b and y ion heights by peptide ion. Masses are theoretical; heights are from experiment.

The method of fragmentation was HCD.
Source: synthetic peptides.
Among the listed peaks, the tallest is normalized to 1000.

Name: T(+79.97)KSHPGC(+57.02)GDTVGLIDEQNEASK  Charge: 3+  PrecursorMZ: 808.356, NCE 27
mass:1403.701 I:20 ann:y13
mass:1390.582 I:20 ann:b13
mass:1302.654 I:50 ann:y12
mass:1277.498 I:20 ann:b12
mass:1203.585 I:500 ann:y11
mass:1146.564 I:130 ann:y10
mass:1057.476 I:20 ann:y20++
mass:1033.480 I:620 ann:y9
mass:945.431 I:200 ann:y18++
mass:920.396 I:1000 ann:y8
mass:805.369 I:220 ann:y7
mass:788.378 I:20 ann:y15++
mass:752.337 I:80 ann:b14++
mass:695.795 I:100 ann:b13++
mass:676.326 I:130 ann:y6
mass:651.830 I:40 ann:y12++
mass:639.253 I:40 ann:b12++
mass:610.742 I:30 ann:b11++
mass:602.296 I:50 ann:y11++
mass:573.786 I:60 ann:y10++
mass:561.208 I:20 ann:b10++
mass:548.267 I:170 ann:y5
mass:534.207 I:20 ann:b4
mass:517.243 I:110 ann:y9++
mass:434.225 I:40 ann:y4
mass:305.182 I:70 ann:y3
mass:234.145 I:70 ann:y2
mass:147.113 I:50 ann:y1

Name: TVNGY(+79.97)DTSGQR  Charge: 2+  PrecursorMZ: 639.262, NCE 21
mass:1103.404 I:10 ann:b10
mass:1077.400 I:390 ann:y9
mass:963.357 I:170 ann:y8
mass:906.335 I:40 ann:y7
mass:730.244 I:10 ann:b6
mass:663.306 I:60 ann:y6
mass:615.217 I:30 ann:b5
mass:588.738 I:30 ann:y10++
mass:548.279 I:40 ann:y5
mass:539.203 I:1000 ann:y9++
mass:482.182 I:10 ann:y8++
mass:447.231 I:40 ann:y4
mass:372.188 I:20 ann:b4
mass:360.199 I:40 ann:y3
mass:315.166 I:100 ann:b3
mass:201.123 I:250 ann:b2
mass:175.119 I:20 ann:y1

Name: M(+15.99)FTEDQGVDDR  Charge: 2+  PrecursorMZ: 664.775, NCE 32
mass:1181.507 I:170 ann:y10
mass:1034.438 I:1000 ann:y9
mass:933.391 I:560 ann:y8
mass:804.348 I:510 ann:y7
mass:689.321 I:430 ann:y6
mass:640.228 I:40 ann:b5
mass:561.263 I:460 ann:y5
mass:525.201 I:20 ann:b4
mass:504.241 I:70 ann:y4
mass:405.173 I:240 ann:y3
mass:396.159 I:160 ann:b3
mass:295.111 I:660 ann:b2
mass:290.146 I:600 ann:y2
mass:175.119 I:250 ann:y1

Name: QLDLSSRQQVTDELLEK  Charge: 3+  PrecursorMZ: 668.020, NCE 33
mass:1371.686 I:36 ann:b12
mass:946.509 I:145 ann:y8
mass:937.497 I:217 ann:y16++
mass:880.955 I:879 ann:y15++
mass:847.441 I:470 ann:y7
mass:823.441 I:470 ann:y14++
mass:766.899 I:1000 ann:y13++
mass:746.393 I:157 ann:y6
mass:723.383 I:325 ann:y12++
mass:686.347 I:48 ann:b12++
mass:679.867 I:48 ann:y11++
mass:631.366 I:229 ann:y5
mass:502.324 I:193 ann:y4
mass:389.239 I:349 ann:y3
mass:357.177 I:48 ann:b3
mass:276.155 I:410 ann:y2
mass:242.150 I:133 ann:b2
mass:147.113 I:434 ann:y1

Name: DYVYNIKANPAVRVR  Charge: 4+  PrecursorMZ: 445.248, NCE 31
mass:700.910 I:110 ann:y12++
mass:697.447 I:20 ann:y6
mass:619.378 I:410 ann:y11++
mass:562.357 I:290 ann:y10++
mass:554.986 I:20 ann:y14+++
mass:505.815 I:600 ann:y9++
mass:500.632 I:720 ann:y13+++
mass:467.609 I:1000 ann:y12+++
mass:441.767 I:360 ann:y8++
mass:413.254 I:340 ann:y11+++
mass:406.248 I:60 ann:y7++
mass:375.240 I:50 ann:y10+++
mass:349.227 I:60 ann:y6++
mass:337.545 I:20 ann:y9+++
mass:279.098 I:180 ann:b2
mass:274.187 I:10 ann:y2
mass:175.119 I:70 ann:y1

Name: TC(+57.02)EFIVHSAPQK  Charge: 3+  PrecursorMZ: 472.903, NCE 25
mass:1045.477 I:20 ann:b9
mass:1026.573 I:20 ann:y9
mass:879.505 I:50 ann:y8
mass:766.421 I:120 ann:y7
mass:750.349 I:20 ann:b6
mass:667.352 I:200 ann:y6
mass:658.327 I:490 ann:y11++
mass:651.281 I:40 ann:b5
mass:578.311 I:1000 ann:y10++
mass:538.197 I:50 ann:b4
mass:530.293 I:200 ann:y5
mass:523.242 I:30 ann:b9++
mass:513.790 I:320 ann:y9++
mass:487.724 I:20 ann:b8++
mass:444.208 I:40 ann:b7++
mass:443.261 I:60 ann:y4
mass:440.256 I:110 ann:y8++
mass:391.128 I:60 ann:b3
mass:383.714 I:100 ann:y7++
mass:372.224 I:140 ann:y3
mass:334.180 I:130 ann:y6++
mass:275.171 I:10 ann:y2
mass:262.086 I:340 ann:b2
mass:147.113 I:90 ann:y1

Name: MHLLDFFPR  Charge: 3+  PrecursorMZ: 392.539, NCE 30
mass:757.370 I:70 ann:b6
mass:610.302 I:230 ann:b5
mass:566.309 I:90 ann:y4
mass:495.275 I:60 ann:b4
mass:419.240 I:240 ann:y3
mass:382.191 I:270 ann:b3
mass:272.172 I:1000 ann:y2
mass:269.107 I:370 ann:b2
mass:210.124 I:30 ann:y3++
mass:175.119 I:430 ann:y1
mass:136.589 I:70 ann:y2++

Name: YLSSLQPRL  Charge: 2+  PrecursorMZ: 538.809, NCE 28
mass:913.547 I:70 ann:y8
mass:800.462 I:1000 ann:y7
mass:713.430 I:140 ann:y6
mass:626.398 I:80 ann:y5
mass:513.314 I:120 ann:y4
mass:451.219 I:10 ann:b4
mass:385.256 I:150 ann:y3
mass:364.187 I:40 ann:b3
mass:277.155 I:230 ann:b2

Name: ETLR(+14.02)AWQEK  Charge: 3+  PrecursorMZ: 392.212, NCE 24
mass:661.330 I:170 ann:y5
mass:590.293 I:170 ann:y4
mass:523.293 I:150 ann:y8++
mass:472.769 I:510 ann:y7++
mass:416.227 I:1000 ann:y6++
mass:404.214 I:170 ann:y3
mass:386.211 I:220 ann:b6++
mass:331.169 I:10 ann:y5++
mass:295.650 I:20 ann:y4++
mass:276.155 I:70 ann:y2
mass:147.113 I:90 ann:y1

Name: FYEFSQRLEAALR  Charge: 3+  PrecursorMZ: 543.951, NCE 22
mass:741.889 I:190 ann:y12++
mass:660.357 I:1000 ann:y11++
mass:600.788 I:10 ann:b9++
mass:595.836 I:320 ann:y10++
mass:559.320 I:20 ann:y5
mass:522.301 I:110 ann:y9++
mass:479.725 I:10 ann:b7++
mass:478.785 I:20 ann:y8++
mass:440.182 I:60 ann:b3
mass:430.277 I:20 ann:y4
mass:414.756 I:20 ann:y7++
mass:311.139 I:160 ann:b2

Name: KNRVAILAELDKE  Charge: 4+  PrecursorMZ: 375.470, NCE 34
mass:866.557 I:34 ann:b8
mass:795.520 I:56 ann:b7
mass:704.346 I:11 ann:y6
mass:682.436 I:382 ann:b6
mass:633.309 I:56 ann:y5
mass:569.352 I:247 ann:b5
mass:504.266 I:258 ann:y4
mass:498.315 I:56 ann:b4
mass:433.782 I:157 ann:b8++
mass:398.264 I:427 ann:b7++
mass:391.182 I:573 ann:y3
mass:341.722 I:1000 ann:b6++
mass:285.180 I:236 ann:b5++
mass:276.155 I:494 ann:y2
mass:252.637 I:79 ann:y4++
mass:249.661 I:22 ann:b4++
mass:148.060 I:67 ann:y1